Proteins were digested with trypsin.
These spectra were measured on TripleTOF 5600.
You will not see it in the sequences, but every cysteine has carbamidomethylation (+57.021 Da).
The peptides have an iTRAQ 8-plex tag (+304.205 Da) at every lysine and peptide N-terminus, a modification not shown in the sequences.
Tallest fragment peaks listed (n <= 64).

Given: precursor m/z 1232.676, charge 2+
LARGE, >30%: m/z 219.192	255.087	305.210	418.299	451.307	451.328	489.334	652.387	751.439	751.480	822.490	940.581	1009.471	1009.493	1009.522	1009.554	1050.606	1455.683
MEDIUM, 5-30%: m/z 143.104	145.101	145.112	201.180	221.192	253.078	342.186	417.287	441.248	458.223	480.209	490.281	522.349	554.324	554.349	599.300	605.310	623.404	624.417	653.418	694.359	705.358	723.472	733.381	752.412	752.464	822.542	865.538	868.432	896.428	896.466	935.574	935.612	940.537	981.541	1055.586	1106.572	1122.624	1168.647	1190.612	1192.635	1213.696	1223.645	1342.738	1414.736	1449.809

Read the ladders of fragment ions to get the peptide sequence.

Precursor neutral mass is 2463.337 Da (m/z 1232.676, charge state 2+).

y ions read from the C-terminal end; the starting point is water plus a proton (19.018):
y1 451.328: +432.310 = K(+304.21)
y2 522.349: +71.021 = A
y3 623.404: +101.055 = T
y4 752.464: +129.060 = E
y5 865.538: +113.074 = L/I
y7 1122.624: +257.086 = maybe C(+57.02) + P, or E + Q; order not shown
y9 1414.736: +292.112 = maybe E + Y; order not shown
Going from the last y ion to the whole peptide (MH+): 1049.61 = an unread stretch

Reading from the N-terminal end, the b series starts at a proton (1.007):
b1 418.299: +417.292 = L/I with the terminal +304.21
b2 489.334: +71.035 = A
b3 652.387: +163.053 = Y
b5 822.490: +170.103 = maybe A + V, or G + L/I; order not shown
b6 935.574: +113.084 = L/I
b7 1050.606: +115.032 = D

What the steps support is LAY<170.103>LD<292.112><257.086>LETAK; they leave the rest open. Read L as L or I.

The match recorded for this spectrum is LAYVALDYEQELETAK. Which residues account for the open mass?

The gap of 170.103 is VA, calculated 170.106.
The gap of 292.112 is YE, calculated 292.106.
The gap of 257.086 is QE, calculated 257.101.
Peptide mass: 2463.336 Da (calculated).

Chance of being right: 0.99
Assignments: 305.210 = intact tag, 418.299 = b1, 451.328 = y1, 489.334 = b2, 522.349 = y2, 623.404 = y3, 624.417 = a3, 652.387 = b3, 723.472 = a4, 751.480 = b4, 752.464 = y4, 822.490 = b5, 865.538 = y5, 935.574 = b6, 1050.606 = b7, 1122.624 = y7, 1213.696 = b8, 1223.645 = prec-H2O(2+), 1342.738 = b9, 1414.736 = y9